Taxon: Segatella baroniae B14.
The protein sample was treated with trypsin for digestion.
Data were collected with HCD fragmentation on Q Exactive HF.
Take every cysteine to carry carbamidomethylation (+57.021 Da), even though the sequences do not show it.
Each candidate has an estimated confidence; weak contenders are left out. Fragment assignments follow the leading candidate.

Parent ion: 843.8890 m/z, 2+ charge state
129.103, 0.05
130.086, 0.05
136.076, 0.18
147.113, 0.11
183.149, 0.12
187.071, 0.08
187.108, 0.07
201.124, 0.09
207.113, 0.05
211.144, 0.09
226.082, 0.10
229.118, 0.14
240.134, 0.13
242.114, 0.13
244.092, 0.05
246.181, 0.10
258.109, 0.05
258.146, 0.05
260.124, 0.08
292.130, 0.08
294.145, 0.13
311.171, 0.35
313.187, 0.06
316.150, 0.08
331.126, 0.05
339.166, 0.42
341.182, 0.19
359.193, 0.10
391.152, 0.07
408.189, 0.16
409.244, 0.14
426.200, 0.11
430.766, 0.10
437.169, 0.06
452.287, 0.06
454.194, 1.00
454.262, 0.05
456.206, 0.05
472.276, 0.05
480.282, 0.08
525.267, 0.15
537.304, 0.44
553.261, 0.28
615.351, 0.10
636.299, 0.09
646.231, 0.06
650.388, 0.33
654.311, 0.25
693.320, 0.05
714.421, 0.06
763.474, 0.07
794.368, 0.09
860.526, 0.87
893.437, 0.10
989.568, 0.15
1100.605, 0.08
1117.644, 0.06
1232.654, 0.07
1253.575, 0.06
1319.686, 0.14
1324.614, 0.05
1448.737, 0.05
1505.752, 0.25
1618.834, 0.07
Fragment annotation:
| m/z | ion |
|---|---|
| 129.103 | y1-H2O |
| 130.086 | y1-NH3 |
| 136.076 | imm. Y |
| 147.113 | y1 |
| 207.113 | a2 |
| 1253.575 | y9 |
| 1324.614 | y10 |
Possible identities:
  YAQAYEFFDEYLK | fairly confident
PTMs: none
Molecular formula: C82H107N15O24
Error: +1.2 ppm
Intensity explained: 6%
Cleavages seen: 3 of 12
Taxon: Segatella baroniae
Measured neutral mass: 1685.763 Da